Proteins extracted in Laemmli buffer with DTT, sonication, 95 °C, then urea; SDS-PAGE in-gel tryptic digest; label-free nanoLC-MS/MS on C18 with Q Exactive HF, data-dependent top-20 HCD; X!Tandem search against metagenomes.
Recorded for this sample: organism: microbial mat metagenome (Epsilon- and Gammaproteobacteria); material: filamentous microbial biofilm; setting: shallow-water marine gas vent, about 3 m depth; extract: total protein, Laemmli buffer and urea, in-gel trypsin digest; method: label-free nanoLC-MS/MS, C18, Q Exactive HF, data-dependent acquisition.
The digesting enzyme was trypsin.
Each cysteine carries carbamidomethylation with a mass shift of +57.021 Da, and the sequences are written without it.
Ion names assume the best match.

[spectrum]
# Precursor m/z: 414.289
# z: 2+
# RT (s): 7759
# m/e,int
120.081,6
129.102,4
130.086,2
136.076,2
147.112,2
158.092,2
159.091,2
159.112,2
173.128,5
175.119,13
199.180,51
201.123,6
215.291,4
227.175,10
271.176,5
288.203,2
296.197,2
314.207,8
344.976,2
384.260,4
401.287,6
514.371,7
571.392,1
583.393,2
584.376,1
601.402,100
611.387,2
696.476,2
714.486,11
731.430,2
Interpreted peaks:
mz,ion
175.12,y1+ +R
288.20,y2+ +L
401.29,y3+ +L
514.37,y4+ +I
601.40,y5+ +S
714.49,y6+ +I
227.18,b2+ +II
314.21,b3+ +S
158.09,y1-NH3+
271.18,y2-NH3+
384.26,y3-NH3+
583.39,y5-H2O+
584.38,y5-NH3+
696.48,y6-H2O+
296.20,b3-H2O+
199.18,a2+
173.13,int IS-CO
201.12,int IS
Candidate peptides: {"IISILLR": "high, 90%"}
Modified residues: none
Molecular formula: C39H74N10O9
Intensity explained: 89%
Bonds covered: 6 of 6
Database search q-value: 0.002